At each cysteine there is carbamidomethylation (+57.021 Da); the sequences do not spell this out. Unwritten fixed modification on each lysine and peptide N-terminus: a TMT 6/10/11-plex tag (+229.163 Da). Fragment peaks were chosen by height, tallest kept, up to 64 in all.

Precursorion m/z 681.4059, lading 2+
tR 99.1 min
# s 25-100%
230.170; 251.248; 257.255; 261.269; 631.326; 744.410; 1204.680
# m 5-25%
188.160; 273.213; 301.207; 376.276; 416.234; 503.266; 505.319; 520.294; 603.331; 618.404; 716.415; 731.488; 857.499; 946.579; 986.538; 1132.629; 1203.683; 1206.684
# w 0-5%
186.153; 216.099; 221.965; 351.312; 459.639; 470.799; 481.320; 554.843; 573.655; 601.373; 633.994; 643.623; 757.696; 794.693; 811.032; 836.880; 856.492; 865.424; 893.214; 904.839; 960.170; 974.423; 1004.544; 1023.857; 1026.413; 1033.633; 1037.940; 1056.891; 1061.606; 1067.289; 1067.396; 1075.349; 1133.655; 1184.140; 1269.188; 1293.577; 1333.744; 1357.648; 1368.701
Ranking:
1) ADSQLLEK (prob. 0.99)
Chemical formula: C54[13C]8H106N12[15N]2O19 | Matched intensity: 35% | Backbone bonds with an ion: 7 of 7 | Observed mass: 1360.797 Da | Order not shown by the fragments: none
Marked peaks: cleaved tag = 230.170 | a1 = 273.213 | b1 = 301.207 | y1 = 376.276 | b2 = 416.234 | b3 = 503.266 | y2 = 505.319 | y3-NH3 = 601.373 | a4 = 603.331 | y3 = 618.404 | b4 = 631.326 | a5 = 716.415 | y4 = 731.488 | b5 = 744.410 | b6 = 857.499 | y6 = 946.579 | b7 = 986.538 | y7 = 1061.606

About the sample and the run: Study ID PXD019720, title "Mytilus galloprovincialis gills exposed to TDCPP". Sample from Mytilus galloprovincialis. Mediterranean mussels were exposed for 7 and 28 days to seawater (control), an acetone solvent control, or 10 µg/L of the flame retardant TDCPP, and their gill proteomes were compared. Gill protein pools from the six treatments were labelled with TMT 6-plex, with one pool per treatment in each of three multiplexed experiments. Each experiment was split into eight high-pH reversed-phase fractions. Conditions of this sample: run type: fraction series; material: gills; mixed conditions: control, solvent control (acetone) and TDCPP 10 µg/L at 7 and 28 days; extract: high pH reversed-phase peptide fraction; fraction: fraction 3. Enzyme used for proteolysis: trypsin. Data acquired on LTQ Orbitrap Elite.